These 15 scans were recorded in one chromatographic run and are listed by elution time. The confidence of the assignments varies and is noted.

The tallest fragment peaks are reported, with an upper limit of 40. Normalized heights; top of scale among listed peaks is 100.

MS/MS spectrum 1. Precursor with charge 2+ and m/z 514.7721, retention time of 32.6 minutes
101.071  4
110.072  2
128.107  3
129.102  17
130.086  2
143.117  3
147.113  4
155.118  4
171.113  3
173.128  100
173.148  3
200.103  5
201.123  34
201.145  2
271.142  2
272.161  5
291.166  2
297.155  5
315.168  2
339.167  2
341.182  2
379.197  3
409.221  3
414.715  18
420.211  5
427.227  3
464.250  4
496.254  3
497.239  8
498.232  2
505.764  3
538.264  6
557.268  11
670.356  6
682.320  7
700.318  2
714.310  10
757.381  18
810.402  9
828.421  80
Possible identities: {"TVASLHEGSK": "confident"}
Peak assignments: {"y1": 147.113, "y3": 291.166, "y4": 420.211, "y5": 557.268, "y6": 670.356, "y7": 757.381, "y7++": 379.197, "y8": 828.421, "y8++": 414.715, "y9++": 464.250, "b2": 201.123, "b3": 272.161, "y1-H2O": 129.102, "y1-NH3": 130.086, "b4-H2O": 341.182, "a2": 173.128, "prec-H2O++": 505.764, "int VA-CO": 143.117, "int VA": 171.113, "int ASLH": 409.221, "H immonium": 110.072}

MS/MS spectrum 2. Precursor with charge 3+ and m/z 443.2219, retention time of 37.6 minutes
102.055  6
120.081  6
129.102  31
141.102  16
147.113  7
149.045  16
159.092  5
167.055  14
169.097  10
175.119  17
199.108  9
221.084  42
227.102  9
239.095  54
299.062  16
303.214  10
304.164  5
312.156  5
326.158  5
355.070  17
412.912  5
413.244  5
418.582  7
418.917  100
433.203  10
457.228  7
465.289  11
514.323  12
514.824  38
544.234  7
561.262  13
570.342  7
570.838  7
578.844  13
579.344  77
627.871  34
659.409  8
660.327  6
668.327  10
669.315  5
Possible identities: {"WRNPNVQEER": "probable"}
Peak assignments: {"y1": 175.119, "y2": 304.164, "y3": 433.203, "y4": 561.262, "y5": 660.327, "b3": 457.228, "b5": 668.327, "y4-NH3": 544.234, "b2-NH3": 326.158, "E immonium": 102.055, "W immonium": 159.092}

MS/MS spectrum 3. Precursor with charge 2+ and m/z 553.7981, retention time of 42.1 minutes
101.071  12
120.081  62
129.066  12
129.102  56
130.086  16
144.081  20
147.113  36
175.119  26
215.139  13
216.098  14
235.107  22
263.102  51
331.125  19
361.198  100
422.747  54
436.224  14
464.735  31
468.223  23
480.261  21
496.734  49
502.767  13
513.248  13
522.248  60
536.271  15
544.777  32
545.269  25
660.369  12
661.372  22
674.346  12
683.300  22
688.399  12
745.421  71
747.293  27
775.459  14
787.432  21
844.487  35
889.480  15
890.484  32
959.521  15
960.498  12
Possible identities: {"FDVGGKDIQK": "confident"}
Peak assignments: {"y1": 147.113, "y6": 688.399, "y7": 745.421, "y8": 844.487, "y8++": 422.747, "y9": 959.521, "y9++": 480.261, "b2": 263.102, "y1-H2O": 129.102, "y1-NH3": 130.086, "a2": 235.107, "Q immonium": 101.071, "F immonium": 120.081}

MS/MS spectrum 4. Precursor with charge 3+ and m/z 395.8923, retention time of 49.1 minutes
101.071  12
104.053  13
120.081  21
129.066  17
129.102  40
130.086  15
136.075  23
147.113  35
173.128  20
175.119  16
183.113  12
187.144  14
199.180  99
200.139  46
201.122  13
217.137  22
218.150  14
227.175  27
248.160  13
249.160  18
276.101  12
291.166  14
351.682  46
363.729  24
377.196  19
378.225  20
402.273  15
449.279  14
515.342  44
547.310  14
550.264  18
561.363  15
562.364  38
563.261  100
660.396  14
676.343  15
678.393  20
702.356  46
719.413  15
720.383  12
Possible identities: {"GSILLPGHTYK": "possible"}
Peak assignments: {"y1": 147.113, "y6": 702.356, "y6++": 351.682, "y1-H2O": 129.102, "y1-NH3": 130.086, "Y immonium": 136.075}

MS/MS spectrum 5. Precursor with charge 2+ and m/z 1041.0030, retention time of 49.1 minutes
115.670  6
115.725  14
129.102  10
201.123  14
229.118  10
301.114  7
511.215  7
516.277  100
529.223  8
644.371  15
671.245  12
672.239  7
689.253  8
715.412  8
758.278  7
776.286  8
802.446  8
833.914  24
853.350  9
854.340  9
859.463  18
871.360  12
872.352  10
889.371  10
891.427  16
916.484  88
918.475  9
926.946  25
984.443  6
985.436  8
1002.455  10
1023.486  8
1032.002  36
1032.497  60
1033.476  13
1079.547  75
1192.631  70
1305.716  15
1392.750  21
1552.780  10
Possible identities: {"EVADNC(+57.02)SILYGGSAKPSNAK": "confident"}
Peak assignments: {"y5": 516.277, "y6": 644.371, "y7": 715.412, "y8": 802.446, "y9": 859.463, "y10": 916.484, "y11": 1079.547, "y12": 1192.631, "y13": 1305.716, "y14": 1392.750, "y15": 1552.780, "y16++": 833.914, "y17++": 891.427, "y18++": 926.946, "b2": 229.118, "b5": 529.223, "b6": 689.253, "b7": 776.286, "b8": 889.371, "b9": 1002.455, "y1-H2O": 129.102, "b5-H2O": 511.215, "b6-H2O": 671.245, "b7-H2O": 758.278, "b8-H2O": 871.360, "b8-NH3": 872.352, "b9-H2O": 984.443, "b9-NH3": 985.436, "a2": 201.123, "prec-H2O++": 1032.002, "prec-NH3++": 1032.497, "int ADN": 301.114}

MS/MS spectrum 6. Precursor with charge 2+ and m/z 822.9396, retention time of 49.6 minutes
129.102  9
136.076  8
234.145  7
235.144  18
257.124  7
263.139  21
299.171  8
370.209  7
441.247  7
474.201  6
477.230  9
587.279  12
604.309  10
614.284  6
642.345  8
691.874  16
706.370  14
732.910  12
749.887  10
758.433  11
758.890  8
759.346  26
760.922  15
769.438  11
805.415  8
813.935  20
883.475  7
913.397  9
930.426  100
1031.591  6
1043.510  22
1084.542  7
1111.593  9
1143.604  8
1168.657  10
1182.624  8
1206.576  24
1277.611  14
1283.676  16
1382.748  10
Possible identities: {"YVVTALDRLHNESK": "probable", "YVVTALDRIHNESK": "unlikely"}
I/L variants: identical fragment masses.
Peak assignments for the first candidate: {"y2": 234.145, "y4": 477.230, "y5": 614.284, "y7": 883.475, "y9": 1111.593, "y10": 1182.624, "y11": 1283.676, "y11++": 642.345, "y12": 1382.748, "y12++": 691.874, "b2": 263.139, "b9": 1031.591, "b10": 1168.657, "b12++": 706.370, "b13++": 749.887, "y1-H2O": 129.102, "a2": 235.144, "prec-H2O++": 813.935, "Y immonium": 136.076}
Probably mixed in: LANAAYIPQNDNTNK [z=2] - b3 299.171, b4 370.209, b5 441.247, b6 604.309, y8 930.426, y9 1043.510, y10 1206.576, y11 1277.611

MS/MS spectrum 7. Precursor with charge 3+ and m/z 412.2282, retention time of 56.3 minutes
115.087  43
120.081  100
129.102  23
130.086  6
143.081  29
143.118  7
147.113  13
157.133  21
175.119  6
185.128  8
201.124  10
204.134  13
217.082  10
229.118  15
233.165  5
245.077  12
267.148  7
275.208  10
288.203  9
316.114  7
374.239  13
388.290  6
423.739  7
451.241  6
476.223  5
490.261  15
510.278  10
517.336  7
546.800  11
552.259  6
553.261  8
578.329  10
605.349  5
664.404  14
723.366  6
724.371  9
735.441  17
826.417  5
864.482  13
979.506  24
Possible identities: {"AALDEAFEIKK": "confident"}
Peak assignments: {"y1": 147.113, "y2": 275.208, "y3": 388.290, "y4": 517.336, "y5": 664.404, "y6": 735.441, "y7": 864.482, "y8": 979.506, "y8++": 490.261, "y9++": 546.800, "b2": 143.081, "y1-H2O": 129.102, "y1-NH3": 130.086, "y7-H2O++": 423.739, "b6-H2O": 553.261, "a2": 115.087, "int AL-CO": 157.133, "int AL": 185.128, "int LD-CO": 201.124, "int DE-CO": 217.082, "int LD": 229.118, "int DE": 245.077, "int DEA": 316.114, "F immonium": 120.081}

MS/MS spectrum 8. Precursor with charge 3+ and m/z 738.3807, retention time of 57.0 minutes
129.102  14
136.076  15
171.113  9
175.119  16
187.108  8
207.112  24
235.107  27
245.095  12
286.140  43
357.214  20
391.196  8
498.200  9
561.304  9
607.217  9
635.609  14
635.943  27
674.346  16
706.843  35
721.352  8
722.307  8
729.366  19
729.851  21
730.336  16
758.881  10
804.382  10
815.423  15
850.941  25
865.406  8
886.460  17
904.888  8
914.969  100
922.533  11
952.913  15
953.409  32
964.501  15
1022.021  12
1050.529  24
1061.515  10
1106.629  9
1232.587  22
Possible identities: {"LGDVGAAIQEHAEKNGYSVVR": "probable"}
Peak assignments: {"y1": 175.119, "y13++": 758.881, "y14++": 815.423, "y15++": 850.941, "y16++": 886.460, "y17++": 914.969, "y18++": 964.501, "y19++": 1022.021, "y20++": 1050.529, "b2": 171.113, "b3": 286.140, "int SV": 187.108, "Y immonium": 136.076}

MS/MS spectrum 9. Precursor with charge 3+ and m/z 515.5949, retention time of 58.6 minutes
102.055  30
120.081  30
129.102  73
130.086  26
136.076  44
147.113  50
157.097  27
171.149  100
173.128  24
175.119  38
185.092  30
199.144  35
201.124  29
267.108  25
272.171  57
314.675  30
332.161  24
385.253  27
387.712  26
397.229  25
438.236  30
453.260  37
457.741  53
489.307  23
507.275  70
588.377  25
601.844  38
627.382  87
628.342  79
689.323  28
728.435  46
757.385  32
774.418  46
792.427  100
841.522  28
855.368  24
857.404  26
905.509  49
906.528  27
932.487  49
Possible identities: {"VQFENAVEPEQVR": "probable"}
Peak assignments: {"y1": 175.119, "y5": 628.342, "y5++": 314.675, "y6": 757.385, "b6": 689.323, "E immonium": 102.055, "F immonium": 120.081}
Probably mixed in: VVEHEC(+57.02)TPSILGM(+15.99)VDKVK [z=4] - y1 147.113, b2 199.144, y4 489.307, y5 588.377, y7 792.427, b7 855.368, y8 905.509

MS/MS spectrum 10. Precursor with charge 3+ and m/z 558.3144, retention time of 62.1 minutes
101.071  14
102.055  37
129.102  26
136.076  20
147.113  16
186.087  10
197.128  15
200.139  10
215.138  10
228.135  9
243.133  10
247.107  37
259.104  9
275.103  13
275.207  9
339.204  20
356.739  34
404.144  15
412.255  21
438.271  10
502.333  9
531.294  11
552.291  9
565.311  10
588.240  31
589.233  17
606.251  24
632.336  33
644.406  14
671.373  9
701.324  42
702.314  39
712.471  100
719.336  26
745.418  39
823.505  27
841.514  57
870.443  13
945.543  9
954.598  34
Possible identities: {"QYEANIIEPLQVKK": "confident"}
Peak assignments: {"y1": 147.113, "y2": 275.207, "y4": 502.333, "y6": 712.471, "y6++": 356.739, "y7": 841.514, "y8": 954.598, "b5": 606.251, "b6": 719.336, "y1-H2O": 129.102, "y7-H2O": 823.505, "y7-H2O++": 412.255, "b2-NH3": 275.103, "b3-NH3": 404.144, "b5-H2O": 588.240, "b6-H2O": 701.324, "b6-NH3": 702.314, "a1": 101.071, "int AN": 186.087, "int NI-CO": 200.139, "int IE-CO": 215.138, "int NI": 228.135, "int IE": 243.133, "int PLQ": 339.204, "int PLQV": 438.271, "E immonium": 102.055, "Y immonium": 136.076}

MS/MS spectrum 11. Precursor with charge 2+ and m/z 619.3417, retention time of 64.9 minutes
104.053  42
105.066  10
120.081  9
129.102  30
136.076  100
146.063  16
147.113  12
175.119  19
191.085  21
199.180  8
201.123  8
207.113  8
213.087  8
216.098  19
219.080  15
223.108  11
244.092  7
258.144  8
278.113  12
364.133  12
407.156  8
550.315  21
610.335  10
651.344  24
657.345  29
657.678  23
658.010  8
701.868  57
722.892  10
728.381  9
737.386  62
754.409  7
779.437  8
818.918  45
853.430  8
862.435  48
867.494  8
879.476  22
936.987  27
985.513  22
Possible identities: {"EQILHLLDEK": "probable"}
Peak assignments: {"y1": 147.113, "y6": 754.409, "y7": 867.494, "y1-H2O": 129.102, "y2-H2O": 258.144, "y6-NH3": 737.386, "prec-H2O++": 610.335}

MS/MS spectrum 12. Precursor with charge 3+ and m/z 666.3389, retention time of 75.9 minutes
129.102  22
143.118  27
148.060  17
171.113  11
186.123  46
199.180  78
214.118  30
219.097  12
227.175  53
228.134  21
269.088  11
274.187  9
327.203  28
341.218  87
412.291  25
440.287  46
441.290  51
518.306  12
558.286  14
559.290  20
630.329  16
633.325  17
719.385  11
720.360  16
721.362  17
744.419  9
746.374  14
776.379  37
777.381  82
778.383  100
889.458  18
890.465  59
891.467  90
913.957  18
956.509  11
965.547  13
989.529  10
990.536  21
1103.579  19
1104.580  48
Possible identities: {"GLGASLQHYNPLIDEDVR": "probable"}
Peak assignments: {"y2": 274.187, "y6": 746.374, "y8": 956.509, "y16++": 913.957, "b2": 171.113, "b3": 228.134, "a2": 143.118}
Probably mixed in: IINVLGSDGKLAE [z=2] - y1 148.060, y2 219.097, b2 227.175, b3 341.218, b4 440.287, y8 776.379, y9 889.458

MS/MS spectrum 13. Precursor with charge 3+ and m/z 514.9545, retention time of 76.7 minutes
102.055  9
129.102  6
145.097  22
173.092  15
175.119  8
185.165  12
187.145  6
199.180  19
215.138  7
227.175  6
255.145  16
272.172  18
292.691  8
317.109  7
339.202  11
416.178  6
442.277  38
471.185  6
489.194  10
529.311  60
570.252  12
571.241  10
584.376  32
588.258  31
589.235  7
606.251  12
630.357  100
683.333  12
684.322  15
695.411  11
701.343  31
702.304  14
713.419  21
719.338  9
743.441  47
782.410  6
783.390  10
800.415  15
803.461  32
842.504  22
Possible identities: {"TANSDVIVITSGIPR": "confident"}
Peak assignments: {"y1": 175.119, "y2": 272.172, "y4": 442.277, "y5": 529.311, "y6": 630.357, "y7": 743.441, "y8": 842.504, "b2": 173.092, "b5": 489.194, "b6": 588.258, "b7": 701.343, "b8": 800.415, "y2-NH3": 255.145, "b5-H2O": 471.185, "b6-H2O": 570.252, "b6-NH3": 571.241, "b7-H2O": 683.333, "b7-NH3": 684.322, "b8-H2O": 782.410, "b8-NH3": 783.390, "a2": 145.097, "int IT-CO": 187.145, "int IT": 215.138, "int NSD": 317.109, "int NSDV": 416.178}
Probably mixed in: QYEANIIEPLQVK [z=3] - y5 584.376, b5 606.251, y6 713.419, b6 719.338

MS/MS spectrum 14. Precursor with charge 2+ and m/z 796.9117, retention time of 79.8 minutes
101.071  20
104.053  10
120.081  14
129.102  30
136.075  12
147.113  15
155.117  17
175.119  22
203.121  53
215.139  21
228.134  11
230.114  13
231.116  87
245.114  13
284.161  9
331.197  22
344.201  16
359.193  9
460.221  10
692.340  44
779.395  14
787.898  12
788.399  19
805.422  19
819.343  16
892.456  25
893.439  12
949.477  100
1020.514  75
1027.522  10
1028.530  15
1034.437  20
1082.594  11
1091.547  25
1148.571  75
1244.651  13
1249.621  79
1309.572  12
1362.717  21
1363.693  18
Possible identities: {"VMITGAAGSIGSEIMR": "confident"}
Peak assignments: {"y1": 175.119, "y6": 692.340, "y7": 805.422, "y8": 892.456, "y9": 949.477, "y10": 1020.514, "y11": 1091.547, "y12": 1148.571, "y13": 1249.621, "y14": 1362.717, "b2": 231.116, "b3": 344.201, "b9": 788.399, "b12-H2O": 1027.522, "a2": 203.121, "prec-H2O++": 787.898, "int IT": 215.139, "int TGA": 230.114, "M immonium": 104.053}

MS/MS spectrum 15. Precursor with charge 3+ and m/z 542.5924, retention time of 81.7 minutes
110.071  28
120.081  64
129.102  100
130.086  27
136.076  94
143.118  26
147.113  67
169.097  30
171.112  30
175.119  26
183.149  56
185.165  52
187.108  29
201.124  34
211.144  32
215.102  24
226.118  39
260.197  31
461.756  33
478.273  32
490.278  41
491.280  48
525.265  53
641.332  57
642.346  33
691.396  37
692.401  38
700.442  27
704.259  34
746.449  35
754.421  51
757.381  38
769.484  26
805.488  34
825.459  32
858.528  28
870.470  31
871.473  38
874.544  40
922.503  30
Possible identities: {"GGGSC(+57.02)AVDPALYSMLK": "probable"}
Peak assignments: {"y1": 147.113, "y2": 260.197, "y4": 478.273, "y5": 641.332, "y6": 754.421, "y7": 825.459, "y8": 922.503, "y8++": 461.756, "b8": 704.259, "y1-H2O": 129.102, "y1-NH3": 130.086, "Y immonium": 136.076}

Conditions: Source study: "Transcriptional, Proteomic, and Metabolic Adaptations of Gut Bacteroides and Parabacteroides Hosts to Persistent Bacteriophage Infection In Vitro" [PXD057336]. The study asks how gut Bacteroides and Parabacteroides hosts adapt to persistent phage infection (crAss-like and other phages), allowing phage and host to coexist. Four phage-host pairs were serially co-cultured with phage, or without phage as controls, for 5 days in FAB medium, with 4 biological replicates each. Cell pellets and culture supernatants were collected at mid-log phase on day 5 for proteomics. Digested with trypsin. The instrument in this experiment was Orbitrap Exploris 480; ions were fragmented by HCD.